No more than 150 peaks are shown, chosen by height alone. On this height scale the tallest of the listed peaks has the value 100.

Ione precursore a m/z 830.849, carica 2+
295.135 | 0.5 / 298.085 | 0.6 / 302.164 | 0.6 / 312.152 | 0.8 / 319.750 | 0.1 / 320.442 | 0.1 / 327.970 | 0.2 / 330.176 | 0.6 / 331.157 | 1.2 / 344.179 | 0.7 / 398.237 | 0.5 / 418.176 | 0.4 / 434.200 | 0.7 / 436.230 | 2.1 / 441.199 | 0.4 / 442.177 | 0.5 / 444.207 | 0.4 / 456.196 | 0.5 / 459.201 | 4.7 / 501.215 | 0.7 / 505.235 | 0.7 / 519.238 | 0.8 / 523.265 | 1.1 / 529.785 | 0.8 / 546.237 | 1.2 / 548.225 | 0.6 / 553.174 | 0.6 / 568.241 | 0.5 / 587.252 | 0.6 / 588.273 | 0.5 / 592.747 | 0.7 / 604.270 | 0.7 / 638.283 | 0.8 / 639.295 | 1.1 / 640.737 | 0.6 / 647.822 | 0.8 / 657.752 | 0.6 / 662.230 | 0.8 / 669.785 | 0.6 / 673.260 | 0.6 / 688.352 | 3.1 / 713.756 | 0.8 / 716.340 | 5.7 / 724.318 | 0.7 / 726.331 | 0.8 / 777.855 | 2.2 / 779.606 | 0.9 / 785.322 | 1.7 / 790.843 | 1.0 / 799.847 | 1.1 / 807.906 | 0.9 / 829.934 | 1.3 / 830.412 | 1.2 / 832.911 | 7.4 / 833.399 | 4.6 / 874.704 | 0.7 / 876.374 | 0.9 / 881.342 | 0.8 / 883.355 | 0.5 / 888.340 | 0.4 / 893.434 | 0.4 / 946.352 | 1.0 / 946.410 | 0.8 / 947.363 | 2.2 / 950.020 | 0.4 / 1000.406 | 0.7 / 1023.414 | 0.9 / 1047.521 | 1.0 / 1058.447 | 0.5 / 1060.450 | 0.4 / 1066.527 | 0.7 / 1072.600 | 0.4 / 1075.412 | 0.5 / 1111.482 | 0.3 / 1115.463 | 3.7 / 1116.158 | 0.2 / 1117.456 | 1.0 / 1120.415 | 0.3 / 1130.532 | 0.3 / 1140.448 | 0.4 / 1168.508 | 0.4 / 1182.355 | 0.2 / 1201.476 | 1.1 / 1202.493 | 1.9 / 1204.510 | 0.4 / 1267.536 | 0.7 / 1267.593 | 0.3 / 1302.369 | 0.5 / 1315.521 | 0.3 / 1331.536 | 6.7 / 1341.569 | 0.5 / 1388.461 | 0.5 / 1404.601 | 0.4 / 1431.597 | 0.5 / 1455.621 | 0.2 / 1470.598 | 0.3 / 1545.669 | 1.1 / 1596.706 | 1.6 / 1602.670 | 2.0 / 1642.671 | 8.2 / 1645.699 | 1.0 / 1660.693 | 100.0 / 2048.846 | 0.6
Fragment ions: 436.23 -> y4, 523.27 -> y5, 638.28 -> y6, 785.32 -> y7, 1058.45 -> y9, 1115.46 -> y10, 1202.49 -> y11, 1331.54 -> y12, 1545.67 -> y13, 459.20 -> b3, 546.24 -> b4, 716.34 -> b6, 876.37 -> b7, 1023.41 -> b8, 592.75 -> y11-18^2+, 1267.54 -> y12-64, 657.75 -> y12-17^2+, 312.15 -> b2-18, 441.20 -> b3-18, 442.18 -> b3-17, 1120.42 -> b9-18, 688.35 -> a6, 1660.69 -> prec
Top candidate: DK(+86.04)ESGIC(+57.02)M(+15.99)DSGGFR (probable)
Calculated mass: 1659.6869 Da; Matched intensity: 66%; Backbone bonds with an ion: 10 of 13; Observed mass: 1659.683 Da; Residues the ladder does not order: G11-R14

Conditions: This one is from Mus musculus. The sample: material: kidney. The protease used was trypsin. Mass spectrometer used: timsTOF Pro. Note that fragments of known charge are reported as if singly charged.